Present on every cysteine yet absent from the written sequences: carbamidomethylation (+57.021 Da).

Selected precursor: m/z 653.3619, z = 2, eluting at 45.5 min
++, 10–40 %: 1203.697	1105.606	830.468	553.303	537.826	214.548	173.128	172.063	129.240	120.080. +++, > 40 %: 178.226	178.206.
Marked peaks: 120.080 = imm. F | 173.128 = a2 | 553.303 = y8 2+ | 830.468 = y6 | 1105.606 = y8
Candidates, best first:
* TVFQENVK(+114.04)VK, tentative
* TVFQENVKVK(+114.04), doubtful
Observed mass: 1304.709 Da

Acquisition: The sample was prepared from Homo sapiens. Sample details: strain: HEK293T; material: cells; genotype: mysterin ATPase mutant (K2426A/K2775A) overexpression; extract: K-ε-GG ubiquitin remnant peptide enrichment. Digested with trypsin. Spectra were recorded on Orbitrap Fusion Lumos using HCD fragmentation.